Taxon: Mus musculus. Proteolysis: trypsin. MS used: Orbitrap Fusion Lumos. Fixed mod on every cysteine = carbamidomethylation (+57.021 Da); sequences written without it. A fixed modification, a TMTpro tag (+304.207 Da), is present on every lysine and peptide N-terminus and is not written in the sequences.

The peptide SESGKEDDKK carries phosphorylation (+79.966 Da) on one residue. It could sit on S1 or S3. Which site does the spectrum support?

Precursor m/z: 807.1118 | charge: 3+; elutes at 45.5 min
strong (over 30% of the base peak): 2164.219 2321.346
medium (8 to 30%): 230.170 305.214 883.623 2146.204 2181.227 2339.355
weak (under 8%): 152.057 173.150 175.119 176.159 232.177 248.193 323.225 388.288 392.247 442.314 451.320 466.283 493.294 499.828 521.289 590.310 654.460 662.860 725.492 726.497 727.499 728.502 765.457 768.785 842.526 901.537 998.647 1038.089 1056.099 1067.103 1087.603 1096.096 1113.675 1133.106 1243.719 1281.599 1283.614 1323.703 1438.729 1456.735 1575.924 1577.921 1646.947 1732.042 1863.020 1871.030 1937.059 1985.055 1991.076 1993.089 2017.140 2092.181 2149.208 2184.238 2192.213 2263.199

A fit to b1+ at 392.247 and b2+ at 521.289 is obtained with S3 and not with S1. Assigned site S3: SES(ph)GKEDDKK.

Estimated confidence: 99%
Interpreted peaks:
| m/z | ion |
|---|---|
| 305.214 | tag ion |
| 392.247 | b1+ |
| 442.314 | y2++ |
| 451.320 | y1+ |
| 493.294 | a2+ |
| 499.828 | y3++ |
| 521.289 | b2+ |
| 590.310 | b3-H3PO4+ |
| 883.623 | y2+ |
| 998.647 | y3+ |
| 1113.675 | y4+ |
| 1323.703 | b7-H3PO4+ |
| 1438.729 | b8-H3PO4+ |
| 1732.042 | y7+ |
| 1871.030 | b9-H3PO4+ |